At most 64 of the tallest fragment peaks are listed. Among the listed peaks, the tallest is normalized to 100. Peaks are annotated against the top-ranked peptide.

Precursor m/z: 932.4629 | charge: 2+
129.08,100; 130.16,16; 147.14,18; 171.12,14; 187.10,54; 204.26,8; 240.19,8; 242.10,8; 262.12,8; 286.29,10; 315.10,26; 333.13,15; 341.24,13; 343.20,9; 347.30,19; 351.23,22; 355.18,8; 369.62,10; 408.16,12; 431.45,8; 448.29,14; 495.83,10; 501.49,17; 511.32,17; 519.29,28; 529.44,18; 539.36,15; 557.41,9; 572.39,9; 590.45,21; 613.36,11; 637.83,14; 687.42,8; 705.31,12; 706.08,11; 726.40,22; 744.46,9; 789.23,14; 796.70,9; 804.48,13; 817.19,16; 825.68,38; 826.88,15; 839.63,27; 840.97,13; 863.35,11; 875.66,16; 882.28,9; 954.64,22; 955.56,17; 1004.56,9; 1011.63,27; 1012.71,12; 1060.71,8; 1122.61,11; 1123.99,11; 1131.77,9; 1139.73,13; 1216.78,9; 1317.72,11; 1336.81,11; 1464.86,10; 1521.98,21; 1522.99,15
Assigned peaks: y1 147.14, y3 347.30, y4 448.29, y5 519.29, y6 590.45, y7 705.31, y8 804.48, y9 875.66, y10 1004.56, y14 1464.86, y15 1521.98, y16²⁺ 825.68, y17²⁺ 882.28, b3 343.20, b5 529.44, b10 1060.71, y1-H2O 129.08, y6-H2O 572.39, y7-H2O 687.42, y12-H2O 1216.78, b5-H2O 511.32, b6-NH3 613.36, a2 187.10, a5 or y5-H2O 501.49, y13-H2O or a13 1317.72, y15+i 1522.99
Best hit: TLKGETTT(+27.99)EAVDAATAEK
Est. probability: 40%
Alternative assignments: TLKGETT(+27.99)TEAVDAATAEK (40%); TLKGET(+27.99)TTEAVDAATAEK (10%)
Positional isomers that this scan does not fully resolve.
Precursor neutral mass: 1862.911 Da

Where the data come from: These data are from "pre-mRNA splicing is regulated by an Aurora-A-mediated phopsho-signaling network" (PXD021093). The sample was prepared from Homo sapiens. The sample: strain: U2OS; material: whole cell extract; treatment: paclitaxel (mitotic arrest); dose: 1 µg/ml; time: 18 h; extract: anti-GFP affinity purification, on-bead digest. Cleaved with trypsin. MS/MS acquired on Orbitrap Fusion. MS2 resolution: low (0.5 m/z tolerance).